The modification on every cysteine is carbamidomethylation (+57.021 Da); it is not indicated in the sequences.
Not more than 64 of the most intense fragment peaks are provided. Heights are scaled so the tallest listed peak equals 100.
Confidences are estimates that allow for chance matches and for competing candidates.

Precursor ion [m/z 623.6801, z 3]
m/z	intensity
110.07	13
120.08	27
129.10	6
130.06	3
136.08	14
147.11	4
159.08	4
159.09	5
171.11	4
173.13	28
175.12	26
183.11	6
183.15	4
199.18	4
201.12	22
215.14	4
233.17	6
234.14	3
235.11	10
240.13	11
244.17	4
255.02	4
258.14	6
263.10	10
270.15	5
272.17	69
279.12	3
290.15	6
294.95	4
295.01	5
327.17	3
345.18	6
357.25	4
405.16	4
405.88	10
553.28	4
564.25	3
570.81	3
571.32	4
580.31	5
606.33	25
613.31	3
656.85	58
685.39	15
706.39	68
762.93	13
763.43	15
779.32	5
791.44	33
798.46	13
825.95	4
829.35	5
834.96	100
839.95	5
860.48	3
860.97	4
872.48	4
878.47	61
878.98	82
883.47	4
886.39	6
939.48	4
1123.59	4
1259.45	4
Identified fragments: 136.08 [immonium Y], 171.11 [GL internal], 173.13 [a_2], 175.12 [y_1], 183.11 [b_2-H2O], 201.12 [b_2], 240.13 [SGL-H2O internal], 258.14 [SGL internal], 270.15 [b_3-H2O], 327.17 [b_4-H2O], 345.18 [b_4], 570.81 [y_9++], 571.32 [y_9++ isotope], 580.31 [y_4], 606.33 [y_10++], 656.85 [y_11++], 706.39 [y_12++], 762.93 [y_13++], 763.43 [y_13++ isotope], 791.44 [y_14++], 825.95 [y_15-H2O++], 834.96 [y_15++], 878.47 [y_16++], 878.98 [y_16++ isotope], 939.48 [y_7-NH3], 1123.59 [y_9-NH3]
Proposed peptide: LSSGLVTAALYGRLYER
Certainty: very strong, 99%
Modifications: none; Elemental formula: C84H137N23O25; Theoretical neutral mass: 1868.0156 Da; Intensity explained: 67%; Bonds covered: 10 of 16; Source protein: Biotinidase (BTD, P43251); Location: 526-542; Precursor neutral mass: 1868.018 Da; Order not fixed by the main ion series: A9-R13, L14-E16

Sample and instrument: Sampled organism(s): Homo sapiens. Proteolysis was carried out with trypsin. The method of fragmentation was HCD.